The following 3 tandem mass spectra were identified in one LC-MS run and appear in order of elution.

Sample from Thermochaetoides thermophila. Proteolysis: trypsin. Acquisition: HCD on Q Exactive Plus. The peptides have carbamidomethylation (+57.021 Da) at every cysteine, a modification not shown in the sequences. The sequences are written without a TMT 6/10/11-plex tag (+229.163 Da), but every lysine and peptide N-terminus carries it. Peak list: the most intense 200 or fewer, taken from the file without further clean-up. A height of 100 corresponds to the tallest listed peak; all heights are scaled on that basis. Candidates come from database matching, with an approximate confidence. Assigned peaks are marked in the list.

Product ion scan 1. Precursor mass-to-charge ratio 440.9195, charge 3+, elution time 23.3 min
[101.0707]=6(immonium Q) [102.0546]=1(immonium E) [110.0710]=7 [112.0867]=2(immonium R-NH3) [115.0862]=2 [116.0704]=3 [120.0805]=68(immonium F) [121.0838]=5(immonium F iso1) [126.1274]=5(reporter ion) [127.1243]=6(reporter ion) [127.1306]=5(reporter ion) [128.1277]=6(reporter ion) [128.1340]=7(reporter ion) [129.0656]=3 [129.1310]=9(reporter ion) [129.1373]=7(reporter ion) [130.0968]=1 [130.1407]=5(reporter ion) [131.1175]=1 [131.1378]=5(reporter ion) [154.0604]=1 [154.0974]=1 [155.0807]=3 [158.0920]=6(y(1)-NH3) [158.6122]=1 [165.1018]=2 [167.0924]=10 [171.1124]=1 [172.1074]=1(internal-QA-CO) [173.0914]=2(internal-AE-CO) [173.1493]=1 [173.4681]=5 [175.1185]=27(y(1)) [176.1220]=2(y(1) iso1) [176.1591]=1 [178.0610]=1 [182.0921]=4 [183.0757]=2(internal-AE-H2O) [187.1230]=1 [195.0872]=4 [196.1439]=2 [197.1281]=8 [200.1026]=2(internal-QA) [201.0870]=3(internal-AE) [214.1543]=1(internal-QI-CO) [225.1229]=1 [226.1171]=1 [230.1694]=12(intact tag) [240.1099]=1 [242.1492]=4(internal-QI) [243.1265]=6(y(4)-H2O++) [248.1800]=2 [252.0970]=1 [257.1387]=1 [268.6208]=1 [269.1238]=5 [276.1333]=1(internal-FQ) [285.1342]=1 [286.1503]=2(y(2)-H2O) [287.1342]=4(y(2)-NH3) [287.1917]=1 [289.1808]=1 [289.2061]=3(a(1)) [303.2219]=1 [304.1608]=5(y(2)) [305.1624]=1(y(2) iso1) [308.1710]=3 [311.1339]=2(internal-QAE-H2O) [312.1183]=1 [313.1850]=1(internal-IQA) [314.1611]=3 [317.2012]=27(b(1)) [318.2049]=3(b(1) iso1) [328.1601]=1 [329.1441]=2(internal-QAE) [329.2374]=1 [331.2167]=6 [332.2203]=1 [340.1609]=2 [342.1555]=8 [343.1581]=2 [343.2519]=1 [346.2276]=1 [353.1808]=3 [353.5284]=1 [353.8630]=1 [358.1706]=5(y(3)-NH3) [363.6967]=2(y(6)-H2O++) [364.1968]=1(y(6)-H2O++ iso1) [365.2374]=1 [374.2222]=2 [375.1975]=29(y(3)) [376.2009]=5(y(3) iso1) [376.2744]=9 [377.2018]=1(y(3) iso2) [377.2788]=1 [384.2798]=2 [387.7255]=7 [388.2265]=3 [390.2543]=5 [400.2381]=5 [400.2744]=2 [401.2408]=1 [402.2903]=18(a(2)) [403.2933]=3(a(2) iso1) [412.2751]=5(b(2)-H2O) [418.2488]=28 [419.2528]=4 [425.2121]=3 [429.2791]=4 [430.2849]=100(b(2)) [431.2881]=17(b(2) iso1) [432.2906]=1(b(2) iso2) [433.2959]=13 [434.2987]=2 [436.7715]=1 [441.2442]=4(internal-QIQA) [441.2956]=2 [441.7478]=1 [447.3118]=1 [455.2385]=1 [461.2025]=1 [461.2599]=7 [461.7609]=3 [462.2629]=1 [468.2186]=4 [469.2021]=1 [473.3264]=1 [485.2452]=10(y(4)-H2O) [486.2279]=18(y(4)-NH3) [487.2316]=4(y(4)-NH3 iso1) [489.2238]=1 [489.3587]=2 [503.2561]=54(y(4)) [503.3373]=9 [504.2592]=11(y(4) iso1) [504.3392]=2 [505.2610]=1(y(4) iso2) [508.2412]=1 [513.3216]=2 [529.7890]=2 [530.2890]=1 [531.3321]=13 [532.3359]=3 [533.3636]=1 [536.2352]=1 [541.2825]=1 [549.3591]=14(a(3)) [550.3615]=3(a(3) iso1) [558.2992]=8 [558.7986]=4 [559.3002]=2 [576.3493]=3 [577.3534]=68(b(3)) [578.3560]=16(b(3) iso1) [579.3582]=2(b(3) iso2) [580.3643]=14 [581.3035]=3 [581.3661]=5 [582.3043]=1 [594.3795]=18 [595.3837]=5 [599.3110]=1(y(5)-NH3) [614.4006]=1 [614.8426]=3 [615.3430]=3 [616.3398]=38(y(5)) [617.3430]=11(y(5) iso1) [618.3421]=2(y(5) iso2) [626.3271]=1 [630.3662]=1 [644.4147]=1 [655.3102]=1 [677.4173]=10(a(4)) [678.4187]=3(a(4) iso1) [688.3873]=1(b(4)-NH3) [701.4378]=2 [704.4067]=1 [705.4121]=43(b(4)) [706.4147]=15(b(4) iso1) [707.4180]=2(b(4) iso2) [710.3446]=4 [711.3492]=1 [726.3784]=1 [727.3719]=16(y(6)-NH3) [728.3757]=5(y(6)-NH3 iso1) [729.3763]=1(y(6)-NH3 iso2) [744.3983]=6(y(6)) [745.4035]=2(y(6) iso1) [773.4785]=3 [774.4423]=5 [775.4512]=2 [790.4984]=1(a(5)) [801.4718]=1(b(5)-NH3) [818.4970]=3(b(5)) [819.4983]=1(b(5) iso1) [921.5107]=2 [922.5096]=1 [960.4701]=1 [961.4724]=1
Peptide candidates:
1. SLFQIQAER (prob. 99%)
Share of listed intensity explained: 69%
Organism: Chaetomium thermophilum
Observed mass: 1319.737 Da

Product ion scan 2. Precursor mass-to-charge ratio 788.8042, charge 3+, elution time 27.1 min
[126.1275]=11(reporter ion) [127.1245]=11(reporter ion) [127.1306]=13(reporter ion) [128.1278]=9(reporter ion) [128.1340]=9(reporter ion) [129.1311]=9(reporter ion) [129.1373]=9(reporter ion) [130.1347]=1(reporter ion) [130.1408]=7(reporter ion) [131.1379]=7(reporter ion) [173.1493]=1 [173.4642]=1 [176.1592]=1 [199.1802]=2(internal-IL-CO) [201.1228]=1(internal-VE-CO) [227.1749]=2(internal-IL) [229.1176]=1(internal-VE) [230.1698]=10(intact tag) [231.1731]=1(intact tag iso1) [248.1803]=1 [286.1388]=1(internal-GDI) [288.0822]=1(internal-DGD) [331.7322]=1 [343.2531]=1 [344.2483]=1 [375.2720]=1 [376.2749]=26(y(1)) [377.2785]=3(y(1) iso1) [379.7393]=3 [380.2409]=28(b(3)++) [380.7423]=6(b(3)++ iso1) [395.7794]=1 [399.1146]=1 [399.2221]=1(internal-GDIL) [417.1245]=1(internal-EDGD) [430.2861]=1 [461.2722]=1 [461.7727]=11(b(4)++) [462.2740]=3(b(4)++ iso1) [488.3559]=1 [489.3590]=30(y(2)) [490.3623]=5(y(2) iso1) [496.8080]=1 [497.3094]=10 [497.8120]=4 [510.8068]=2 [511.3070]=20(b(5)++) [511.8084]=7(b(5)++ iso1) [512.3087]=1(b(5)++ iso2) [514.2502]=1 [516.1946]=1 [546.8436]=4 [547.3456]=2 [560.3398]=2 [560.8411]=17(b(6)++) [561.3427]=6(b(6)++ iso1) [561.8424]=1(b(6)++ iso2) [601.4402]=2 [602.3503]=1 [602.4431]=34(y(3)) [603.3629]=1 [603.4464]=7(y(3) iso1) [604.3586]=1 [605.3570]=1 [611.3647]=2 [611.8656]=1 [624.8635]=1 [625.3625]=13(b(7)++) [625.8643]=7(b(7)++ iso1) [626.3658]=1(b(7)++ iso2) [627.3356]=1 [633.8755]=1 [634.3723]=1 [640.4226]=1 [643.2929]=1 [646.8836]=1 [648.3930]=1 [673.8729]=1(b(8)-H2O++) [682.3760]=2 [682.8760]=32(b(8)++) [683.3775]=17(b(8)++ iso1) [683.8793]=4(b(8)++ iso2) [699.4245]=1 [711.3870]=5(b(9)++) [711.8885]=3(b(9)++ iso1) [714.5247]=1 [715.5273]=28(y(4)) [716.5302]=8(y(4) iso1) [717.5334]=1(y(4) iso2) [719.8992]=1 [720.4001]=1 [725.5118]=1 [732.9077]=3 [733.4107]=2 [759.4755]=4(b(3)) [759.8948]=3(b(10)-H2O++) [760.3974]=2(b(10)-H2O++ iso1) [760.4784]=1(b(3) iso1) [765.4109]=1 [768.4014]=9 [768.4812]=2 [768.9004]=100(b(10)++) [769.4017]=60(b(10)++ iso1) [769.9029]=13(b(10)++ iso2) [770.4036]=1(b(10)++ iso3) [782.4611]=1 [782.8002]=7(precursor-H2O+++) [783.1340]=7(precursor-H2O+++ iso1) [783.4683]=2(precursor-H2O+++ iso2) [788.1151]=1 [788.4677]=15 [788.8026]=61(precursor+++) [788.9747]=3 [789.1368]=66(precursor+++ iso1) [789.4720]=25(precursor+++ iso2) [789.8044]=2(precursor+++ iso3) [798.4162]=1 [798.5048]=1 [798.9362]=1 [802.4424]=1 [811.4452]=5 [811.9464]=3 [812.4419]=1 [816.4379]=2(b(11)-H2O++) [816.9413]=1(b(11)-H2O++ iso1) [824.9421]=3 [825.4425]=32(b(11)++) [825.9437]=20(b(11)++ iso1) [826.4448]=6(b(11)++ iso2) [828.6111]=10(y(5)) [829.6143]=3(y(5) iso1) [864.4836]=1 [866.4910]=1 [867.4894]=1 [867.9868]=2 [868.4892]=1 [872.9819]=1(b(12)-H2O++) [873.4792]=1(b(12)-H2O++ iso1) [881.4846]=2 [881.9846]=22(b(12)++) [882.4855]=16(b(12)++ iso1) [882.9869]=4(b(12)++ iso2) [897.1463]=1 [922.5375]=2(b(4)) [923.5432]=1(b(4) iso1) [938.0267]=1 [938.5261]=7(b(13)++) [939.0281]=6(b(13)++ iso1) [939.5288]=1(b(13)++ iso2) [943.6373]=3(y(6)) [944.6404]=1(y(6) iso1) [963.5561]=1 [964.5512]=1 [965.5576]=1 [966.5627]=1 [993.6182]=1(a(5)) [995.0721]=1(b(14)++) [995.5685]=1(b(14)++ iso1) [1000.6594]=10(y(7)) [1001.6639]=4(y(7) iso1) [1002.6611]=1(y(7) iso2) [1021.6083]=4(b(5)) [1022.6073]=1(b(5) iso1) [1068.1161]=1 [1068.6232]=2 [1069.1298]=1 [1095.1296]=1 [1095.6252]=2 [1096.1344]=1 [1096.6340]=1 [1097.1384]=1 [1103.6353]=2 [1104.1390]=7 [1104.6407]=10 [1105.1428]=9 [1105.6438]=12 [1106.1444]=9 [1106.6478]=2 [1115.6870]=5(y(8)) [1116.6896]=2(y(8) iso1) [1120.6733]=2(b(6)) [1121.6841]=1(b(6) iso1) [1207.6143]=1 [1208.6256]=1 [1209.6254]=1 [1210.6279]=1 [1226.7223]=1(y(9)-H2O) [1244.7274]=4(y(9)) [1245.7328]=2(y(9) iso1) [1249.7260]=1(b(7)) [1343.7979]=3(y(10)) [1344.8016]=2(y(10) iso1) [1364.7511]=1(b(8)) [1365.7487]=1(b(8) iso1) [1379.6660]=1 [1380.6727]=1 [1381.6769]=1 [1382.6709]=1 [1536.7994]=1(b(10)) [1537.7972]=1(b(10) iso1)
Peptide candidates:
1. GKDYVVEDGDILLIK (prob. 99%)
Share of listed intensity explained: 83%
Organism: Chaetomium thermophilum
Observed mass: 2363.391 Da

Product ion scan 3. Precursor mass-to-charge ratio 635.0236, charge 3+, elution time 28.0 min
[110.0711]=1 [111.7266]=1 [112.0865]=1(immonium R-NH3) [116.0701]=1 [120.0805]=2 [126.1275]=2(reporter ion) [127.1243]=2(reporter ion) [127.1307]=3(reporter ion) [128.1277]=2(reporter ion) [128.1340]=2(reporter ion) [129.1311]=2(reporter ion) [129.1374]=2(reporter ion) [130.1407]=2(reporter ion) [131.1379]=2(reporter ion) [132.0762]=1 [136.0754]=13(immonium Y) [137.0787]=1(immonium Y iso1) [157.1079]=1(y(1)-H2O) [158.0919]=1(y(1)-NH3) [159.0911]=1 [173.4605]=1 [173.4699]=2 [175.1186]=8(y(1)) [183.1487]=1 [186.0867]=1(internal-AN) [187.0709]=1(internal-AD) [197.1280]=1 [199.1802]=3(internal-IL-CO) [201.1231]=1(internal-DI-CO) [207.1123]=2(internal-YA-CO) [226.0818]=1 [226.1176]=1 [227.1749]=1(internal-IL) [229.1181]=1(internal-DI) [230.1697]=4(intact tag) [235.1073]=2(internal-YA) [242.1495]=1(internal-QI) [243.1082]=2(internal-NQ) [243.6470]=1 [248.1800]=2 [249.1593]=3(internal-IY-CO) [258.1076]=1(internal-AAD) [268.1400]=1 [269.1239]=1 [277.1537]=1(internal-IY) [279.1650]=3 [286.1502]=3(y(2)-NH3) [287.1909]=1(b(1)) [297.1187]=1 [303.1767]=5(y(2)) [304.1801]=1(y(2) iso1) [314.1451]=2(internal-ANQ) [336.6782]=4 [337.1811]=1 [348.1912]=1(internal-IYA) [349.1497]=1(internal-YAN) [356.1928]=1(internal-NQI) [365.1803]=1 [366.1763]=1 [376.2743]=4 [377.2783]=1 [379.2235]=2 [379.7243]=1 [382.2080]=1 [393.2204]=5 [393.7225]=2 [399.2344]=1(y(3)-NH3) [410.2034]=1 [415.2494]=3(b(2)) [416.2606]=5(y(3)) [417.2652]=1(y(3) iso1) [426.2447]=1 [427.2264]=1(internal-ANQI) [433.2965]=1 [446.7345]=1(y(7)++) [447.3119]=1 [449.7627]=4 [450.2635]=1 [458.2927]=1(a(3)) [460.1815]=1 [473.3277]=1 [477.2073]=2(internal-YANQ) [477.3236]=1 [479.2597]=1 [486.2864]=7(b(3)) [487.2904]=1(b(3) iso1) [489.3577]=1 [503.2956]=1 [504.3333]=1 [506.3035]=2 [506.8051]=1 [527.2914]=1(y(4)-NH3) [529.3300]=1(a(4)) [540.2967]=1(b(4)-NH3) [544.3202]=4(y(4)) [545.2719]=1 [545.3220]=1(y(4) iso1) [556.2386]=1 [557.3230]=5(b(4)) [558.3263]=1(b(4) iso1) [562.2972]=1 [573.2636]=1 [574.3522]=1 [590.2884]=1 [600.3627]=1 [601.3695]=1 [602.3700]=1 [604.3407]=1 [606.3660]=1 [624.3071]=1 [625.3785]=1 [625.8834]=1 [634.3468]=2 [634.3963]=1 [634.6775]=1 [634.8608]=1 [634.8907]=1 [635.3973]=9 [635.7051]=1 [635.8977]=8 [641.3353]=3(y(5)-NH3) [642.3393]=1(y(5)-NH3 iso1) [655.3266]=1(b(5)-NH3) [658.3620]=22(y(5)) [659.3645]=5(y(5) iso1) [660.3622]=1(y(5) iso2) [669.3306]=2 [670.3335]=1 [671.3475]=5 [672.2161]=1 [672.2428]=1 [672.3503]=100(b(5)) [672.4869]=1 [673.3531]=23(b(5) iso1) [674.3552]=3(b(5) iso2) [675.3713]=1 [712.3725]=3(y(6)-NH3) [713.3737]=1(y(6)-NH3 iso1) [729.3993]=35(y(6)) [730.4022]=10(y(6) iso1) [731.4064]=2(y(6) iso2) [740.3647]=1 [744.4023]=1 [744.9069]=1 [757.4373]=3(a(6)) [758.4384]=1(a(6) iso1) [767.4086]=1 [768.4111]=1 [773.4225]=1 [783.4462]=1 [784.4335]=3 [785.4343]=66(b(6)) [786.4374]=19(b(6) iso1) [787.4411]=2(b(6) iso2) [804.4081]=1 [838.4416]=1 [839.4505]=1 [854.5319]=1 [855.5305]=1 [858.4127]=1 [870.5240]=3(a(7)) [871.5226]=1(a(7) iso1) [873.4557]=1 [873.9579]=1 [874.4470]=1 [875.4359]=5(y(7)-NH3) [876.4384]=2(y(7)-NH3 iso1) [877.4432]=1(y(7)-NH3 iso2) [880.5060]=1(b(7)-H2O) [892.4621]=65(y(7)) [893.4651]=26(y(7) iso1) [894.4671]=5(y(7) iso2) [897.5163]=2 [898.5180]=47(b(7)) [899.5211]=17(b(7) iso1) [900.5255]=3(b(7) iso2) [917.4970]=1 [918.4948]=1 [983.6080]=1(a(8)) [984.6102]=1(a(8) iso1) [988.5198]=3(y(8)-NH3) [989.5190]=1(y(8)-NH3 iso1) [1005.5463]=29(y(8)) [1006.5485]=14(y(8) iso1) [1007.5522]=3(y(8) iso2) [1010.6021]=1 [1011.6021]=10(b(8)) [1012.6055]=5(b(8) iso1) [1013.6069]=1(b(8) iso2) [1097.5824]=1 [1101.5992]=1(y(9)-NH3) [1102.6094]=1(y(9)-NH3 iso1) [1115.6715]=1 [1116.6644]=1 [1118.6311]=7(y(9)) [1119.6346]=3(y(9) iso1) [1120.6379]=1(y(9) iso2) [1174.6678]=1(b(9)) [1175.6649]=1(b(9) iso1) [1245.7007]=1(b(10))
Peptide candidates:
1. GQAADILIYANQIQR (prob. 99%)
Share of listed intensity explained: 86%
Organism: Chaetomium thermophilum
Observed mass: 1902.049 Da